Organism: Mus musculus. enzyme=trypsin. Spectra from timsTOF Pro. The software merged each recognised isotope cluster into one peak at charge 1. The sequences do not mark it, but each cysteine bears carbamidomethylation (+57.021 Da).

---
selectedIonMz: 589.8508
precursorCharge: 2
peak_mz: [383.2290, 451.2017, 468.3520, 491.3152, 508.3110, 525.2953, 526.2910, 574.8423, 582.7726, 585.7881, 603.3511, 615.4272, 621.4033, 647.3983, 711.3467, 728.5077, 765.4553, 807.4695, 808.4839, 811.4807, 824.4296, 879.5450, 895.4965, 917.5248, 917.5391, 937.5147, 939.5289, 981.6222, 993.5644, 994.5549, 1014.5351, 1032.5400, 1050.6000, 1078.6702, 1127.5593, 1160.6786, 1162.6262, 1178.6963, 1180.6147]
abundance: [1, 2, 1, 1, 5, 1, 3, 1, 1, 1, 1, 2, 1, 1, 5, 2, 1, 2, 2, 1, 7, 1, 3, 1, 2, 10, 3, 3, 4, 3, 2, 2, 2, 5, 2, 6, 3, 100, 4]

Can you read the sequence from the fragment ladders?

The neutral mass is 1177.687 Da for the 2+ precursor at m/z 589.8508.

From a start of water plus a proton (19.018), the y ions read from the C-terminal end:
y 451.2017: +432.1839 = a gap that this step does not resolve
y 711.3467: +260.1450 = possibly F + L/I
y 824.4296: +113.0829 = L/I
y 937.5147: +113.0851 = L/I
y 1050.6000: +113.0853 = L/I
The gap from the last y ion to the whole peptide (MH+) is 128.09, which corresponds to K

b-ion ladder, read starting at the N-terminus, from a single proton (1.007):
b 468.3520: +467.3447 = a gap that this step does not resolve
b 615.4272: +147.0752 = F
b 728.5077: +113.0805 = L/I
Delta mass, final b ion to full peptide (MH+ minus water): 432.18 = a gap that this step does not resolve

From these steps alone: KLLLFL{432.1839}. Mass does not tell L from I, so L stands for either.

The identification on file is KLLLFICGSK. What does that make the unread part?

The gap of 432.1839 is C(cam)GSK, calculated 432.179.
Calculated mass 1177.689 Da; observed 1177.687 Da.

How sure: 0.99
Ions assigned:
451.2017  y4
468.3520  b4
615.4272  b5
711.3467  y6
728.5077  b6
824.4296  y7
937.5147  y8
1050.6000  y9
1178.6963  precursor